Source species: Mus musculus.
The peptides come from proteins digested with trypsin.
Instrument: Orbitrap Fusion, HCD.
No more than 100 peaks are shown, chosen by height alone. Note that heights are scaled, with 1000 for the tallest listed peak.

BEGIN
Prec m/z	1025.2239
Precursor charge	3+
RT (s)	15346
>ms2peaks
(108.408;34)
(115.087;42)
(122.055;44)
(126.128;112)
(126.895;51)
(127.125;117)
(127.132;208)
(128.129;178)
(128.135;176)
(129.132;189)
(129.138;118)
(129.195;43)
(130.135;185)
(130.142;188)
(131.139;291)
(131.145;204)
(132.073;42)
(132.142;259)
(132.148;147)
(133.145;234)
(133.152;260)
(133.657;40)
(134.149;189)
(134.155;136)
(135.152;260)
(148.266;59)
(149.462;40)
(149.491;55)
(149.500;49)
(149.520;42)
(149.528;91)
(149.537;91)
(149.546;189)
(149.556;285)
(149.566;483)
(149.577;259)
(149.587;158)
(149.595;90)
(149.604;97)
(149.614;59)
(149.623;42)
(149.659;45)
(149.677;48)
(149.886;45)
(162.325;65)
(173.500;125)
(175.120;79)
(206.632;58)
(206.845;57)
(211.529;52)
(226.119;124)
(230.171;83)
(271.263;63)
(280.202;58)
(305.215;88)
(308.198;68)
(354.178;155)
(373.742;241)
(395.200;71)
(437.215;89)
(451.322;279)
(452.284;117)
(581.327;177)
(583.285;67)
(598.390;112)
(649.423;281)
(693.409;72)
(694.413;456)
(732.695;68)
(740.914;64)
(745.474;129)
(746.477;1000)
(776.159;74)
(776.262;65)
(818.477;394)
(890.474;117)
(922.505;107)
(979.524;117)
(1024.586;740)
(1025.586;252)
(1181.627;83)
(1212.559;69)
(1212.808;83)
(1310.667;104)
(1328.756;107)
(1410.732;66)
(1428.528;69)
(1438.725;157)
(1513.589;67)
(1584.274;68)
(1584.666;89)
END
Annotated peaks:
ion	m/z
y1 +K[+304.2071]	451.322
y3 +PT	649.423
y4 +P	746.477
y4^2	373.742
y9	1328.756
y12^2 +PPL	818.477
b1 +[+304.2071]-F	452.284
b2 +E	581.327
b3 +L	694.413
b5 +PM	922.505
b6 +G	979.524
b8 +TT	1181.627
b9 +E	1310.667
b10 +Q	1438.725
a10	1410.732
int(QP)	226.119
int(PPL)	308.198
int(PQQ)	354.178
int(PQQTQ)	583.285
whole tag	305.215
reporter	126.128
reporter	127.125
reporter	127.132
reporter	128.129
reporter	128.135
reporter	129.132
reporter	129.138
reporter	130.135
reporter	130.142
reporter	131.139
reporter	131.145
reporter	132.142
reporter	132.148
reporter	133.145
reporter	133.152
reporter	134.149
reporter	134.155
reporter	135.152
Plausible peptides: {"[+304.2071]-FELPMGTTEQPPLPQQTQPPTK[+304.2071]": "99%"}
Molecular formula: C126[13C]14H223N29[15N]4O41S
Monoisotopic mass: 3072.6451 Da
Error: +1.5 ppm
Share of listed intensity explained: 58%
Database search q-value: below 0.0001
From protein: Cleavage and polyadenylation specificity factor subunit 4 (Cpsf4, Q8BQZ5)
Species: Mus musculus
Residues the ladder does not order: P4-M5, P11-L13, P14-Q18, P20-T21